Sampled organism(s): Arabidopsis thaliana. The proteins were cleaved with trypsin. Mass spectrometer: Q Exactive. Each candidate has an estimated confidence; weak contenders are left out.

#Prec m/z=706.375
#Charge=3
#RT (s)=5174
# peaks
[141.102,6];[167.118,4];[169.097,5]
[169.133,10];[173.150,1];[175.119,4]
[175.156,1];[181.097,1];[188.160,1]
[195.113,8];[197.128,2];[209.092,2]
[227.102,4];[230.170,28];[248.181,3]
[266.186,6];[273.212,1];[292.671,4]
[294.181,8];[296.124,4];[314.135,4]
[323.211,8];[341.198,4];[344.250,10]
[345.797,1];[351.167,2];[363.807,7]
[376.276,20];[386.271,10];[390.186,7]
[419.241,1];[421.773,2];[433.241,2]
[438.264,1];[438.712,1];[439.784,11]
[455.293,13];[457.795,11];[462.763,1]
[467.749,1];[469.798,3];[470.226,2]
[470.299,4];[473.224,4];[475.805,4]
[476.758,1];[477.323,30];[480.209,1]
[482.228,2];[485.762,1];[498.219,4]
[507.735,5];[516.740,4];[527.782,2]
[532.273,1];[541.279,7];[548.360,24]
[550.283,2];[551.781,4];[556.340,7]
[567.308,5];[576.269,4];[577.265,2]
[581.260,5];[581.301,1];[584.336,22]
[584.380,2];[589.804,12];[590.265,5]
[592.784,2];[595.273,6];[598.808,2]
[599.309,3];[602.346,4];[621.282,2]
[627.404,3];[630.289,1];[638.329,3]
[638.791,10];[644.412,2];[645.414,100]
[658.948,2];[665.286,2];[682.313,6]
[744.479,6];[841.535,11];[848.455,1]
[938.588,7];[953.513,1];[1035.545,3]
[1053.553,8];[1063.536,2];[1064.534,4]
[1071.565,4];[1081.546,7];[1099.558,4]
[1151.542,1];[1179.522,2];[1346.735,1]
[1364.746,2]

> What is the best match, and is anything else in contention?
(tmt)-RS(ph)EPPSSEPPVPATK(tmt), firm

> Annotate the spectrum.
m/z 141.102: internal PA-CO
m/z 167.118: internal PP-CO
m/z 169.097: internal PA
m/z 169.133: internal PV-CO
m/z 195.113: internal PP
m/z 197.128: internal PV
m/z 209.092: internal EP-H2O
m/z 227.102: internal EP
m/z 230.170: tag ion
m/z 292.671: b3-H3PO4^2
m/z 294.181: internal PPV
m/z 296.124: internal SEP-H2O
m/z 314.135: internal SEP
m/z 323.211: y4^2
m/z 341.198: b4-H3PO4^2
m/z 376.276: y1
m/z 386.271: b1
m/z 390.186: b4^2
m/z 433.241: b6-H3PO4^2
m/z 438.712: b5^2
m/z 455.293: b2-H3PO4
m/z 469.798: y7^2
m/z 473.224: b6-H2O^2
m/z 476.758: b7-H3PO4^2
m/z 477.323: y2
m/z 482.228: b6^2
m/z 498.219: internal PPSSE
m/z 516.740: b7-H2O^2
m/z 541.279: b8-H3PO4^2
m/z 548.360: y3
m/z 581.260: b8-H2O^2
m/z 584.336: b3-H3PO4
m/z 589.804: b9-H3PO4^2
m/z 590.265: b8^2
m/z 595.273: internal PPSSEP
m/z 627.404: y4-H2O
m/z 638.329: b10-H3PO4^2
m/z 638.791: b9^2
m/z 645.414: y4
m/z 665.286: b3-NH3
m/z 682.313: b3
m/z 744.479: y5
m/z 841.535: y6
m/z 938.588: y7
m/z 1081.546: b8-H3PO4
m/z 1179.522: b8